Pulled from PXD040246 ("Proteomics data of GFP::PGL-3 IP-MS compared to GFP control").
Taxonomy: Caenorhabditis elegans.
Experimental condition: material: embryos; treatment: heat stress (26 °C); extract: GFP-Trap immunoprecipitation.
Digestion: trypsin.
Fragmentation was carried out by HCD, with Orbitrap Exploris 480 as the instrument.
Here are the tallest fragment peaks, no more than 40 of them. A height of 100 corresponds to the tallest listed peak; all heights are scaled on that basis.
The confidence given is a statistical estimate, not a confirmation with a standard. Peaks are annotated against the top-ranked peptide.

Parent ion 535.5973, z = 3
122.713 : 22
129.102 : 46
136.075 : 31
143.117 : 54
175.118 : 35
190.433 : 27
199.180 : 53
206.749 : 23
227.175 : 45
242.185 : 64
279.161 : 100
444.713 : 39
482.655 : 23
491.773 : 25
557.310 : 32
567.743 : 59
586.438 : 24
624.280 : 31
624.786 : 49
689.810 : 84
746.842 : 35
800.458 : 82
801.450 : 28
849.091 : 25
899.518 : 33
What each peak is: 279.161 is y4²⁺, 689.810 is y11²⁺, 567.743 is y9²⁺, 199.180 is a2, 227.175 is b2, 444.713 is y7²⁺, 175.118 is y1, 557.310 is y4, 624.280 is y10²⁺
Match: LLMIMDSEDPRER
Estimated confidence: confident, 99%
Other candidates: none close
Elemental formula: C66H113N19O23S2 | Monoisotopic mass: 1603.7698 Da | Intensity explained: 45% | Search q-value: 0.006 | Protein: Serine/threonine protein phosphatase 2A regulatory subunit (pptr-2, A9UJN4) | Protein positions: 238-250 | Measured neutral mass: 1603.770 Da | Order taken from the database: M5-D6, S7-D9, P10-E12